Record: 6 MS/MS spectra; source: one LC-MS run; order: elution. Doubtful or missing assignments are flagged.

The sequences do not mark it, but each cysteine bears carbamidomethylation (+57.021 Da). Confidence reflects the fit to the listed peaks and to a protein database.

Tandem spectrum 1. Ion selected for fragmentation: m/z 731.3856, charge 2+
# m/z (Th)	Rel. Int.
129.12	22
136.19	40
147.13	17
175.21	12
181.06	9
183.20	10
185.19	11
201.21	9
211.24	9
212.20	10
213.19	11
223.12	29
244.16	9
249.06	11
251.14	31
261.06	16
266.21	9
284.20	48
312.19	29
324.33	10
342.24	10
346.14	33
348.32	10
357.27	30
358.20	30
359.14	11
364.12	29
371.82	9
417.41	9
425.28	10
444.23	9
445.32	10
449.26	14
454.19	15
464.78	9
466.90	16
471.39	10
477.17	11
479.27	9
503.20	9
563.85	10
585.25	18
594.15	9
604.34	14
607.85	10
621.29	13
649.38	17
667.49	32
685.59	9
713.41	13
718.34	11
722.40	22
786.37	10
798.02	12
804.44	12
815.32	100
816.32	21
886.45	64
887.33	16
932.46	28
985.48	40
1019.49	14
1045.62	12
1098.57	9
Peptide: ISYLVAPGSASGPSR - 99%
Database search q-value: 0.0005
Protein: WD repeat-containing protein 81 (WDR81, Q562E7)
Species: Homo sapiens
Marked peaks:
136.19 imm Y
175.21 y1
183.20 b2-H2O
201.21 b2
244.16 y2-H2O
342.24 y3-NH3
346.14 b3-H2O
364.12 b3
449.26 a4
477.17 b4
503.20 y5
718.34 y8
722.40 prec-H2O++
815.32 y9
816.32 y9 13C
886.45 y10
887.33 y10 13C
985.48 y11
1098.57 y12

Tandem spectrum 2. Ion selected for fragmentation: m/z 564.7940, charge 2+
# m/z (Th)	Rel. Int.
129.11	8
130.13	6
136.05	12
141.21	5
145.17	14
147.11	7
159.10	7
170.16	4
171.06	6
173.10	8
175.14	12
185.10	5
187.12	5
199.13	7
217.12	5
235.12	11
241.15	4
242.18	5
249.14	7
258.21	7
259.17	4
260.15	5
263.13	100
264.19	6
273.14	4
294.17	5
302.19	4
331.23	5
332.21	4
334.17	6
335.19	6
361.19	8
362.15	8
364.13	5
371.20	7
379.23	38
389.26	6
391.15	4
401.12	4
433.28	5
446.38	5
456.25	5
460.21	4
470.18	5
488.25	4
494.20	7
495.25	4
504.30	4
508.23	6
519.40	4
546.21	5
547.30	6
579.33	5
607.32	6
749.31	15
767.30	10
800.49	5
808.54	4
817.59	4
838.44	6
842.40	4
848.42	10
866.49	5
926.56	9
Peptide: IQHPFGSVPF - 98%
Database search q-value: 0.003
Protein: Sterol 26-hydroxylase, mitochondrial (CYP27A1, Q02318)
Species: Homo sapiens
Marked peaks:
242.18 b2
263.13 y2
361.19 b3-H2O
379.23 b3
488.25 y5-H2O
749.31 b7-H2O
767.30 b7
848.42 b8-H2O
866.49 b8

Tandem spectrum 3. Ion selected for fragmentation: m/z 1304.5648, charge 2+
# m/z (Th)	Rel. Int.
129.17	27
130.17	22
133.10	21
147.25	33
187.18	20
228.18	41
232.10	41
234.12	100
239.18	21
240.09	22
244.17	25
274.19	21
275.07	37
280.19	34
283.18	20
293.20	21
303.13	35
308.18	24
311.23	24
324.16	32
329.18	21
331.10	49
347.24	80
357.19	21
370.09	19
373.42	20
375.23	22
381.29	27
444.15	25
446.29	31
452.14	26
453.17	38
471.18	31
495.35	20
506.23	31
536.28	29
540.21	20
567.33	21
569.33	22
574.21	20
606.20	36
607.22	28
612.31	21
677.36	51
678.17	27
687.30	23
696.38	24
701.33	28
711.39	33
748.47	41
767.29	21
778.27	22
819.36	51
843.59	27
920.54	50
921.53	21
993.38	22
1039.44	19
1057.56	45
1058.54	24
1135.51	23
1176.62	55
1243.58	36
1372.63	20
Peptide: TSGEGGCFYEFEWHTAAACVLSK via the M+1 peak - 99%
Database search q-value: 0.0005
Protein: Cation-independent mannose-6-phosphate receptor (IGF2R, P11717)
Species: Homo sapiens
Marked peaks:
129.17 y1-H2O
147.25 y1
228.18 b3-H2O
234.12 y2
329.18 y3-H2O
347.24 y3
357.19 b4-H2O
375.23 b4
446.29 y4
471.18 b6-H2O
606.20 y5
677.36 y6
678.17 y6 13C
687.30 y12++
748.47 y7
778.27 b8-H2O
819.36 y8
920.54 y9
921.53 y9 13C
1039.44 y10-H2O
1057.56 y10
1058.54 y10 13C
1243.58 y11
1372.63 y12

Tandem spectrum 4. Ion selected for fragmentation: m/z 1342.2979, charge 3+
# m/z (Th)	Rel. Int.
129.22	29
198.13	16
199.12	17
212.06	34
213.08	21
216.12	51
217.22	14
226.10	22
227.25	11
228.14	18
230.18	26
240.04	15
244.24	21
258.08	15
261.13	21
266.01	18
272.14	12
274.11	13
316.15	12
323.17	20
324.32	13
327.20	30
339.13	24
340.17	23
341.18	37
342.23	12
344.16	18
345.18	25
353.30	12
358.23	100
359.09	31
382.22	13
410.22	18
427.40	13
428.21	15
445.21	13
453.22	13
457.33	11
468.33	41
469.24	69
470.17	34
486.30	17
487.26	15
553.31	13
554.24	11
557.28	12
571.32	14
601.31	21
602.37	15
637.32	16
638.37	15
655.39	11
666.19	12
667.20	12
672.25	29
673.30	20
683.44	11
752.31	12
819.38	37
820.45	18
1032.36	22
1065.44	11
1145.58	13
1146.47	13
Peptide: SQQTSGLSEQIDGSALSCFSTHQNNSLLNVFADQPNK via the M+2 peak - 85%
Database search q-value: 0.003
Protein: AMSH-like protease (STAMBPL1, Q96FJ0)
Species: Homo sapiens
Marked peaks:
216.12 b2
261.13 y2
316.15 a3
341.18 y3-NH3
344.16 b3
358.23 y3
359.09 y3 13C
410.22 y7++
428.21 b4-NH3
445.21 b4
468.33 y4-H2O
469.24 y4-NH3
486.30 y4
601.31 y5
672.25 y6
819.38 y7
820.45 y7 13C
1032.36 y9
1145.58 y10

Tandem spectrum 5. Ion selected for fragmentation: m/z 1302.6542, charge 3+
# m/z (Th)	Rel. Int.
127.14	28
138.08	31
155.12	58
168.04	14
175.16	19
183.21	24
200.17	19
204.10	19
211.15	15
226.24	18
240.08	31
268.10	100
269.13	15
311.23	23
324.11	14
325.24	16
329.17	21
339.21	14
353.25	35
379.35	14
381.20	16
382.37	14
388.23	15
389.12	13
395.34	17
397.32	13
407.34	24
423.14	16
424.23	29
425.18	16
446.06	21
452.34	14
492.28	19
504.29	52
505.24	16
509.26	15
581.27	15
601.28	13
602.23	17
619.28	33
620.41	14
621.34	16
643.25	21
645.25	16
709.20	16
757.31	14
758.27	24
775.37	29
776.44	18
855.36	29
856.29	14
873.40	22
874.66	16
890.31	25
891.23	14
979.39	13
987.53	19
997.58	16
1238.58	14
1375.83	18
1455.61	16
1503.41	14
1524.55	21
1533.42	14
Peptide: GPLLAQEMPTVSVLEYALPQRPPQGPEDDRDLSER via the M+2 peak - 90%
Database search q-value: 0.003
Protein: Protein PAT1 homolog 1 (PATL1, Q86TB9)
Species: Homo sapiens
Marked peaks:
127.14 a2
155.12 b2
175.16 y1
240.08 a3
268.10 b3
353.25 a4
381.20 b4
388.23 y6++
424.23 a5
452.34 b5
504.29 y4
505.24 y4 13C
601.28 y5-H2O
602.23 y5-NH3
619.28 y5
620.41 y5 13C
757.31 y13++ or y6-H2O
775.37 y6
776.44 y6 13C
873.40 y7-NH3
890.31 y7
891.23 y7 13C

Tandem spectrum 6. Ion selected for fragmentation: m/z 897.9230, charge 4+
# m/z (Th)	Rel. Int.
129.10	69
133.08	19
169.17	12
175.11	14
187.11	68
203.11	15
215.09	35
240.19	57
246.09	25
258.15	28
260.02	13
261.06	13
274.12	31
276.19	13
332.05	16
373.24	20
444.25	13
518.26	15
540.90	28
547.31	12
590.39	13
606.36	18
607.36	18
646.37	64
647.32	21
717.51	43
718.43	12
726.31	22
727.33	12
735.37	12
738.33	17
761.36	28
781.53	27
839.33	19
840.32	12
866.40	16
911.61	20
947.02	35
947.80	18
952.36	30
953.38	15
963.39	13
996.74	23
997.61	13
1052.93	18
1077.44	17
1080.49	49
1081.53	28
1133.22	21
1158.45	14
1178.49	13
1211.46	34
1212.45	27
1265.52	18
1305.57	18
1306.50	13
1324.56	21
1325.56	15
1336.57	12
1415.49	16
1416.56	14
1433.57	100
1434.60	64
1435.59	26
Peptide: DVMQN[Deamidated]HLLQMLCLVAMEKPASTNSDDVRDEK - 65%; alternatively DVMQ[Deamidated]NHLLQMLCLVAMEKPASTNSDDVRDEK - 30%
The doubt is over which residue is modified.
Protein: Glucose-6-phosphate 1-dehydrogenase (G6PD, P11413)
Species: Homo sapiens
Marked peaks for the leading candidate:
129.10 y1-H2O
187.11 a2
215.09 b2
258.15 y2-H2O
274.12 y4++
276.19 y2
373.24 y3-H2O
540.90 b9++
547.31 y4
606.36 b10++
646.37 y5
647.32 y5 13C
717.51 y13++
726.31 b6
727.33 b6 13C
761.36 y6
781.53 y14++
839.33 b7
840.32 b7 13C
911.61 y16++
947.02 y17++
952.36 b8
953.38 b8 13C
963.39 y8
996.74 y18++
1052.93 y19++
1077.44 y9
1080.49 b9
1081.53 b9 13C
1133.22 y20++
1178.49 y10
1211.46 b10
1212.45 b10 13C
1265.52 y11
1324.56 b11
1325.56 b11 13C
1336.57 y12
1433.57 y13
1434.60 y13 13C

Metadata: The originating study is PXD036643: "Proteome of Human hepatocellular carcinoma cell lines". The specimen is from Homo sapiens. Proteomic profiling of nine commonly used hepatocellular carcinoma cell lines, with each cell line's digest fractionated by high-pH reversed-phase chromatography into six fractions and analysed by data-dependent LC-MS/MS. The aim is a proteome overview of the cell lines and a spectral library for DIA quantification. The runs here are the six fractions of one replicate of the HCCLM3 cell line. Conditions of this sample: run type: fraction series; strain: HCCLM3; material: cultured cells; health: hepatocellular carcinoma; medium: DMEM with 10% fetal bovine serum; extract: whole-cell lysate tryptic peptides, high-pH reversed-phase fractionated; fraction: 6. Peptides were generated by digestion with trypsin. Mass spectrometer: Q Exactive HF. Fragmentation method: HCD. Expect fragment mass errors of up to 0.5 m/z.